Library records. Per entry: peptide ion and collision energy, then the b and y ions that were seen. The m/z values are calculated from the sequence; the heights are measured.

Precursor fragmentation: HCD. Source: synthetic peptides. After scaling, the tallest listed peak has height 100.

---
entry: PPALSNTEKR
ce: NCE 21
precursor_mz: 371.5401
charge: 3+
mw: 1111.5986
moz: [152.1106, 175.1190, 267.1557, 303.2139, 367.6932, 379.2340, 424.2352, 432.2565, 459.7538, 466.2660, 508.2802, 533.3042, 580.3090, 647.3471, 734.3792, 847.4632, 918.5003]
y: [1, 2, 3, 7, 2, 3, 5, 4, 15, 2, 100, 4, 3, 2, 7, 6, 3]
annotation: ["y2(2+)", "y1", "y4(2+)", "y2", "y6(2+)", "b4", "y7(2+)", "y3", "y8(2+)", "b5", "y9(2+)", "y4", "b6", "y5", "y6", "y7", "y8"]

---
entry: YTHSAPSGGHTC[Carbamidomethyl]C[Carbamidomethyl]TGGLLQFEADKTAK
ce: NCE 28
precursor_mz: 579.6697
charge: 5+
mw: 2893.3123
moz: [147.1128, 218.1499, 265.1183, 280.6268, 317.1819, 319.1976, 329.1532, 384.2083, 402.1772, 447.2926, 455.2375, 489.2092, 519.2667, 560.2463, 562.3195, 575.8088, 600.2869, 628.7593, 632.3508, 633.3566, 657.2991, 660.8615, 689.3723, 708.7746, 717.6701, 739.8961, 746.6808, 762.3992, 779.0317, 816.3199, 819.9114, 872.8619, 909.4677, 950.4506, 1037.5262, 1150.6102]
y: [21, 7, 7, 10, 3, 10, 10, 7, 17, 21, 34, 21, 45, 45, 7, 100, 7, 41, 24, 41, 3, 55, 86, 24, 17, 24, 21, 38, 17, 66, 14, 24, 79, 10, 34, 7]
annotation: ["y1", "y2", "b2", "b5(2+)", "y6(2+)", "y3", "b6(2+)", "y10(3+)", "b3", "y4", "y8(2+)", "b4", "y9(2+)", "b5", "y5", "y10(2+)", "y16(3+)", "b12(2+)", "y11(2+)", "y6", "b6", "y12(2+)", "y13(2+)", "b13(2+)", "y20(3+)", "y14(2+)", "y21(3+)", "y7", "y22(3+)", "b16(2+)", "y15(2+)", "b17(2+)", "y8", "y17(2+)", "y9", "y10"]

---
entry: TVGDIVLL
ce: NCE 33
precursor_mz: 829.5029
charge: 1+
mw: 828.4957
moz: [201.1234, 245.1860, 258.1448, 373.1718, 486.2558, 585.3243, 698.4083]
y: [55, 9, 15, 100, 66, 32, 4]
annotation: ["b2", "y2", "b3", "b4", "b5", "b6", "b7"]